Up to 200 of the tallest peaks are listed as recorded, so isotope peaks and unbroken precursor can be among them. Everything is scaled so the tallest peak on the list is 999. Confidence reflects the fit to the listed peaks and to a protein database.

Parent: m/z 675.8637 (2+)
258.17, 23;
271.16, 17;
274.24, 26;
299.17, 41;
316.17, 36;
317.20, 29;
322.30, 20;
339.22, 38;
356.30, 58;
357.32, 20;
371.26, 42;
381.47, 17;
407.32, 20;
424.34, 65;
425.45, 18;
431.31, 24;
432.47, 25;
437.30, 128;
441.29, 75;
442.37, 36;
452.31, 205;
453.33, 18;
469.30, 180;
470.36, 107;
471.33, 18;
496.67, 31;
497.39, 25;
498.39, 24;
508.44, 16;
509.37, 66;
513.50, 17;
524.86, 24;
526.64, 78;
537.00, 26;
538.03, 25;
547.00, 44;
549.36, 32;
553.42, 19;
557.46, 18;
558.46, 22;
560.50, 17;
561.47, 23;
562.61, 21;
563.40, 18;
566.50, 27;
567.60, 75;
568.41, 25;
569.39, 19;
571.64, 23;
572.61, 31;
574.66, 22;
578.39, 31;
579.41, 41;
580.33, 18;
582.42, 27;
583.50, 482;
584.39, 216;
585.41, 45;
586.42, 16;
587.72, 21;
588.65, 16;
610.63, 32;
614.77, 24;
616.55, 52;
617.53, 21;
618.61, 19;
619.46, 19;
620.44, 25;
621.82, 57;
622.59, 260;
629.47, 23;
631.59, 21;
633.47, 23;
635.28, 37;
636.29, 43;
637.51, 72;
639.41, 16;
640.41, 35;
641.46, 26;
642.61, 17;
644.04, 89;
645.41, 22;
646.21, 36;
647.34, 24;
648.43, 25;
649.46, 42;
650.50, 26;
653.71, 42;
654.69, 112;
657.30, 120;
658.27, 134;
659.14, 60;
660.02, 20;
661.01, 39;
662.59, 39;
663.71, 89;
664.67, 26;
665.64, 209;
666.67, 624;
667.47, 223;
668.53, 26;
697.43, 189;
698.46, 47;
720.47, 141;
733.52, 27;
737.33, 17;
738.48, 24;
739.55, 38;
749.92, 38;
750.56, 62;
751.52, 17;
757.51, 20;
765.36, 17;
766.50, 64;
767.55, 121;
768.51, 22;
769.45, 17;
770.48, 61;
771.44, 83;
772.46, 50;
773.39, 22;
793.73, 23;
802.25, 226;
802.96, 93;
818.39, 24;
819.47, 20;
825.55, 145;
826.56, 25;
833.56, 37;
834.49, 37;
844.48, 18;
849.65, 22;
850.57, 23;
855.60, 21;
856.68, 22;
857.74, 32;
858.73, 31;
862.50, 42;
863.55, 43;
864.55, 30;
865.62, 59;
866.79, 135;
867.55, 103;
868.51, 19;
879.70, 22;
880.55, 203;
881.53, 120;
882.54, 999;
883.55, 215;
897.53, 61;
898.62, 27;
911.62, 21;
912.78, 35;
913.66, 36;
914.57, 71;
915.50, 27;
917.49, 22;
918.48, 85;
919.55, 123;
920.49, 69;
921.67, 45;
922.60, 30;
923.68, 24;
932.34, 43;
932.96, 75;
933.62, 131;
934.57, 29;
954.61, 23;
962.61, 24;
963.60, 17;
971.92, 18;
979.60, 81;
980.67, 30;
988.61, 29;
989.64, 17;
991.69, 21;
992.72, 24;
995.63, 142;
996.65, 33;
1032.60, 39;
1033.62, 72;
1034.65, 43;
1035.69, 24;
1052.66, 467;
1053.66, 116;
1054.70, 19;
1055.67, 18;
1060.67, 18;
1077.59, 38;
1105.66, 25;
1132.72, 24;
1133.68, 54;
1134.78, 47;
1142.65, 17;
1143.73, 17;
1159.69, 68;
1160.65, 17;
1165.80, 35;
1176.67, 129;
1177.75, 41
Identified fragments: 274.24 [y2 +VR]; 437.30 [y3 +Y]; 584.39 [y4 +M[Oxidation]]; 697.43 [y5 +I]; 825.55 [y6 +Q]; 882.54 [y7 +G]; 995.63 [y8 +L]; 1052.66 [y9 +G]; 583.50 [y10²⁺ +I]; 299.17 [b3 +ANI]; 356.30 [b4 +G]; 469.30 [b5 +L]; 767.55 [b8 +GQI]; 914.57 [b9 +M[Oxidation]]; 1077.59 [b10 +Y]; 1176.67 [b11 +V]; 339.22 [b4-NH3]; 452.31 [b5-NH3]; 509.37 [b6-NH3]; 897.53 [b9-NH3]; 1159.69 [b11-NH3]; 666.67 [p-H2O²⁺]; 357.32 [b4 isotope]; 453.33 [b5-NH3 isotope]; 585.41 [y4 isotope]; 698.46 [y5 isotope]; 768.51 [b8 isotope]; 826.56 [y6 isotope]; 883.55 [y7 isotope]; 898.62 [b9-NH3 isotope]; 915.50 [b9 isotope]; 996.65 [y8 isotope]; 1053.66 [y9 isotope]; 1160.65 [b11-NH3 isotope]; 1177.75 [b11 isotope]
Sequences that fit: {"ANIGLGQIM[Oxidation]YVR": "99%"}
Modified residues: oxidation on M9
Mass error: +0.2 ppm
Explained intensity: 41%
Bond coverage: 10 of 11
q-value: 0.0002
Observed mass: 1349.713 Da
Stretches of unproven order: A1-N2

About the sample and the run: The origin of the sample is Clostridioides difficile 630. Recorded for this sample: strain: 630Δerm; material: cells; extract: cytosolic protein fraction; medium: brain heart infusion (BHI) complex medium; time: late exponential phase; internal standard: 15N-labelled cells grown on 15N-CDCM. The peptides come from proteins digested with trypsin. The measurements used LTQ Orbitrap Velos as the mass spectrometer and CID for fragmentation. Expect fragment mass errors of up to 0.5 m/z.